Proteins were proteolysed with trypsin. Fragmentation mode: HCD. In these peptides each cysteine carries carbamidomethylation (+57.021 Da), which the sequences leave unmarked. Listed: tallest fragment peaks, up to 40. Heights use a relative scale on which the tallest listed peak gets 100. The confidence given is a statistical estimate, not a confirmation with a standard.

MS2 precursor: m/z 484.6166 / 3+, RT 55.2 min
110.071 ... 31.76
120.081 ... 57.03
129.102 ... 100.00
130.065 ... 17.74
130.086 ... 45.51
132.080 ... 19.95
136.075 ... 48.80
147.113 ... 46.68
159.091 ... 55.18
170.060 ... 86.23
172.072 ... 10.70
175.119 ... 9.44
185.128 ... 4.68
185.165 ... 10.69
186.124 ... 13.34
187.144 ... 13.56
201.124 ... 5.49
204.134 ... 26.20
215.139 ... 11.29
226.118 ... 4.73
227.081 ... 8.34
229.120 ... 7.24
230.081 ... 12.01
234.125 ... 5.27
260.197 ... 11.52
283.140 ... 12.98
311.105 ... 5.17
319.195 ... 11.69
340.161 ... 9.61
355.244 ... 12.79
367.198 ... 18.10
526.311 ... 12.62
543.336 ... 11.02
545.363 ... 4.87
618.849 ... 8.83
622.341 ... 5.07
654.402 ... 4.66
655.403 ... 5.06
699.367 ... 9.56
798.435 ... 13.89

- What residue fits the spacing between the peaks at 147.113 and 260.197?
  Gap of 113.084 observed, consistent with residue mass 113.084 for leucine or isoleucine (L/I).

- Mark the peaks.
  147.113: y1
260.197: y2
204.134: y3++
699.367: y5
798.435: y6
355.244: b3
526.311: b5
654.402: b6
129.102: y1-H2O
130.086: y1-NH3
120.081: b2-NH3++
319.195: b6-NH3++
136.075: immonium Y

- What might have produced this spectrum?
  RVVNGKVEYFLK
Chance of being right: 99%

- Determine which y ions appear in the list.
  y1, y2, y3, y5 and y6.

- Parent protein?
  Chromobox protein homolog 3 (CBX3, Q13185), residues 39 to 50.

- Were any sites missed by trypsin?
  2, located after R1 and K6.